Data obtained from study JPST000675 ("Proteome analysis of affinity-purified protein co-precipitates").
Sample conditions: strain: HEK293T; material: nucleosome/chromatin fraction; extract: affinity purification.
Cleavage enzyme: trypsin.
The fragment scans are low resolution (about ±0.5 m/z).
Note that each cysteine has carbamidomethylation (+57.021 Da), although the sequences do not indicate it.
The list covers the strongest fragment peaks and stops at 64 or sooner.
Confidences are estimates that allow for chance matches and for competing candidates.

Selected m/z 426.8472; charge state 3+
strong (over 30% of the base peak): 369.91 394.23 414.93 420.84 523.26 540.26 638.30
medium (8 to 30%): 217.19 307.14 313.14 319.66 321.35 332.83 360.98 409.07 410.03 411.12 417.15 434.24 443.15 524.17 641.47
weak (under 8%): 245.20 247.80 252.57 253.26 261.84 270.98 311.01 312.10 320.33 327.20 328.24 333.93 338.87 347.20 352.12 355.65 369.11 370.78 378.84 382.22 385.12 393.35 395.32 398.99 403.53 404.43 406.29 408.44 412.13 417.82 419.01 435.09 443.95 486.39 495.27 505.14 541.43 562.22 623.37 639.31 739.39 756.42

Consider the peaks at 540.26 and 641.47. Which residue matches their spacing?
For a gap of 101.21, the match is threonine (T), with residue mass 101.05.

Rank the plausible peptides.
HVSSETDESCK
Match confidence: 99%

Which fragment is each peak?
y2 307.14
y3 394.23
y4 523.26
y5 638.30
y5++ 319.66
y6 739.39
b4 411.12
b5 540.26
b6 641.47
b6++ 321.35
b7 756.42
b8++ 443.15
b8-H2O++ 434.24
b7-H2O++ or y6++ 369.91
precursor-H2O+++ 420.84
y3 M+1 395.32
b4 M+1 412.13
y4 M+1 524.17
b5 M+1 541.43
y5 M+1 639.31

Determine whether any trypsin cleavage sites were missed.
Count: 0.

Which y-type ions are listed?
y2, y3, y4, y5 and y6.

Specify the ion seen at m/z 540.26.
Identity of m/z 540.26: b5 - the first 5 residues (HVSSE), charge 1+.